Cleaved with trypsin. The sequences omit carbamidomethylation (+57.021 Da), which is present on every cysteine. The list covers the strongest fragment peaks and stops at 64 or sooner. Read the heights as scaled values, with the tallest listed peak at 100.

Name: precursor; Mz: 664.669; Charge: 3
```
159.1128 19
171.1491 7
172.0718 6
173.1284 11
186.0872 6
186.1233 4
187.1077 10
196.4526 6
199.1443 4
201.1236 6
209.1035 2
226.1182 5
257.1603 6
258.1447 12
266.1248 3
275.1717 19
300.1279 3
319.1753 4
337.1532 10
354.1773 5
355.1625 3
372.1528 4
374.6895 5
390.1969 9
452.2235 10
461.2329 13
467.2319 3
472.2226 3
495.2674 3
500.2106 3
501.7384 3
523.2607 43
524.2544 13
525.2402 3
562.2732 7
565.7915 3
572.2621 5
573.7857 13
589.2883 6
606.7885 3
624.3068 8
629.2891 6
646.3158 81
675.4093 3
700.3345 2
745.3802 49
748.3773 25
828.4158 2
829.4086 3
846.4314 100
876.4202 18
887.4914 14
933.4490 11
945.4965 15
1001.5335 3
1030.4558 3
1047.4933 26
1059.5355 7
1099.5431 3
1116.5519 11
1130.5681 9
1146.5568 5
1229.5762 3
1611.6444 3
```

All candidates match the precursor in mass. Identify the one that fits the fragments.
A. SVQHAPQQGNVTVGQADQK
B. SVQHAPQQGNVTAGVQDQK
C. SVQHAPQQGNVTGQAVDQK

A, peptide SVQHAPQQGNVTVGQADQK. Matched b and y ions: 23 for A, 20 for B and 20 for C.

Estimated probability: 99%
Assignments:
- 275.17: y2 +QK
- 390.20: y3 +D
- 461.23: y4 +A
- 589.29: y5 +Q
- 646.32: y6 +G
- 745.38: y7 +V
- 846.43: y8 +T
- 945.50: y9 +V
- 1059.54: y10 +N
- 1116.55: y11 +G
- 187.11: b2 +SV
- 452.22: b4 +QH
- 523.26: b5 +A
- 748.38: b7 +PQ
- 374.69: b7(2+)
- 876.42: b8 +Q
- 933.45: b9 +G
- 467.23: b9(2+)
- 1047.49: b10 +N
- 524.25: b10(2+)
- 1146.56: b11 +V
- 573.79: b11(2+)
- 624.31: b12(2+) +T
- 257.16: y2-H2O
- 258.14: y2-NH3
- 572.26: y5-NH3
- 629.29: y6-NH3
- 828.42: y8-H2O
- 829.41: y8-NH3
- 1099.54: y11-NH3
- 1030.46: b10-NH3
- 159.11: a2
- 495.27: a5
- 172.07: int(GN)
- 173.13: int(VT-CO)
- 186.09: int(QG)
- 201.12: int(VT)
- 209.10: int(HA)
- 226.12: int(PQ)
- 266.12: int(QH)
- 300.13: int(QGN)
- 354.18: int(PQQ)
- 372.15: int(GQAD)
- 525.24: int(PQQGN)